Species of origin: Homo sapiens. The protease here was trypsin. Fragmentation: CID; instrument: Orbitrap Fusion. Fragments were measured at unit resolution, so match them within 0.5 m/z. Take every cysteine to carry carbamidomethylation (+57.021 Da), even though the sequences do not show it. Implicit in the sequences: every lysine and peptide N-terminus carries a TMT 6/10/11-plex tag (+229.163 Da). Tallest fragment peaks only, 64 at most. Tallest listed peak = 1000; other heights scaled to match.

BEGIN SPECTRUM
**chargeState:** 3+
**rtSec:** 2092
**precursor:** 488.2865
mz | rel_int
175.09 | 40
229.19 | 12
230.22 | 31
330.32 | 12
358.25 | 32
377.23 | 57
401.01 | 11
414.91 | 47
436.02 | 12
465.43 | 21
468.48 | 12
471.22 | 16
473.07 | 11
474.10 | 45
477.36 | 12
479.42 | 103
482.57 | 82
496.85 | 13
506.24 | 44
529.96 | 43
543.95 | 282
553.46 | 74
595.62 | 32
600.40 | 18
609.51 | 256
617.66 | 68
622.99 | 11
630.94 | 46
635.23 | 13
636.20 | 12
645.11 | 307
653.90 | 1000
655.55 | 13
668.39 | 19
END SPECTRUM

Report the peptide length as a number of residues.
A total of 8 residues.

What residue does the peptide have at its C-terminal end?
R (arginine).

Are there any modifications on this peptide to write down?
No reportable modification.

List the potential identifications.
  QLKEEMAR (prob. 0.99)

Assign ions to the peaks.
645.11 b7 2+, 543.95 b5 2+, 609.51 b6 2+, 479.42 b4 2+, 482.57 p-H2O 3+, 553.46 y7 2+, 377.23 y3, 414.91 b3 2+, 506.24 y4, 175.09 y1, 358.25 b1, 635.23 y5

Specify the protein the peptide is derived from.
Peripherin (PRPH, P41219), residues 367 to 374.

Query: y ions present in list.
y1, y3, y4, y5 and y7.

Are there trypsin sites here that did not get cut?
It contains 1, located after K3.

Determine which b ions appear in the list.
b1, b3, b4, b5, b6 and b7.